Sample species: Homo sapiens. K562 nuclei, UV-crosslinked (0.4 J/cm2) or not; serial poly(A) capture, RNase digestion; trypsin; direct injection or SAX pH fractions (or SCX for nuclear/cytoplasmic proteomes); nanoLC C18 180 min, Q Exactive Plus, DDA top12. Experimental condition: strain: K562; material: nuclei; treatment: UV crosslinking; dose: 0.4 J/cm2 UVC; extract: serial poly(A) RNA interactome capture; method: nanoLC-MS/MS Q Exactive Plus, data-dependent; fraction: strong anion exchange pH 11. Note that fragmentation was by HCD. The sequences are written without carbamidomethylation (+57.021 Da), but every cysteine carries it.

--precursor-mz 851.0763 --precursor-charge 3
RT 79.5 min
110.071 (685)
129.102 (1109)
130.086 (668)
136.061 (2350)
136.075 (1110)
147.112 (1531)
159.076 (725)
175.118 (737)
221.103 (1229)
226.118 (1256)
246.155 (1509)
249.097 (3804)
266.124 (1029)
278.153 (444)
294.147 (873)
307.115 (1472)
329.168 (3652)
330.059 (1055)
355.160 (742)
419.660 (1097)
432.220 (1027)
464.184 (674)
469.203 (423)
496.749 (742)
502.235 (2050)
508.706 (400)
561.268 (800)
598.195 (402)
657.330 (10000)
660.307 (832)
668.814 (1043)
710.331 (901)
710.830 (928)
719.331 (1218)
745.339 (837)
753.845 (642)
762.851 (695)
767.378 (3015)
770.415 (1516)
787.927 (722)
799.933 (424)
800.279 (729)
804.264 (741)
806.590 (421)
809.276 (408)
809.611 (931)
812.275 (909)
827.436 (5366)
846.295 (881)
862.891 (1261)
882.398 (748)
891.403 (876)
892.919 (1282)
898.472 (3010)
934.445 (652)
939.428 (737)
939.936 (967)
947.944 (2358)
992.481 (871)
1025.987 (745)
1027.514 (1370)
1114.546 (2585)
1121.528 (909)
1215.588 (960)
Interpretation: GGGSSRPPAPQENTTSEAGLPQGEAR, secure, 99%
Modified residues: none; Chemical formula: C103H167N35O41; Theoretical neutral mass: 2550.2059 Da; Backbone bonds with an ion: 14 of 25; Source protein: RNA-binding protein Raly (RALY, Q9UKM9); Residues: 249-274; Species: Homo sapiens; Neutral mass: 2550.207 Da; Order not fixed by the main ion series: G1-R6, P7-A9, P10-Q11, N13-T14, P21-Q22, G23-E24
Annotated peaks:
110.071 (685) none
129.102 (1109) none
130.086 (668) none
136.061 (2350) none
136.075 (1110) none
147.112 (1531) none
159.076 (725) none
175.118 (737) y1
221.103 (1229) none
226.118 (1256) internal PQ
246.155 (1509) y2
249.097 (3804) none
266.124 (1029) none
278.153 (444) none
294.147 (873) none
307.115 (1472) none
329.168 (3652) y6^2
330.059 (1055) none
355.160 (742) internal PQE
419.660 (1097) none
432.220 (1027) y4
464.184 (674) none
469.203 (423) internal PQEN
496.749 (742) b11^2
502.235 (2050) b6
508.706 (400) none
561.268 (800) b12^2
598.195 (402) none
657.330 (10000) y6
660.307 (832) b14-NH3^2
668.814 (1043) b14^2
710.331 (901) b15-H2O^2
710.830 (928) b15-NH3^2
719.331 (1218) b15^2
745.339 (837) none
753.845 (642) b16-H2O^2
762.851 (695) b16^2
767.378 (3015) b9
770.415 (1516) y7
787.927 (722) none
799.933 (424) none
800.279 (729) none
804.264 (741) none
806.590 (421) none
809.276 (408) none
809.611 (931) none
812.275 (909) none
827.436 (5366) y8
846.295 (881) none
862.891 (1261) b18^2
882.398 (748) b19-H2O^2
891.403 (876) b19^2
892.919 (1282) y17^2
898.472 (3010) y9
934.445 (652) none
939.428 (737) b20-NH3^2
939.936 (967) b20-NH3^2 iso1
947.944 (2358) b20^2
992.481 (871) b11
1025.987 (745) none
1027.514 (1370) y10
1114.546 (2585) y11
1121.528 (909) b12
1215.588 (960) y12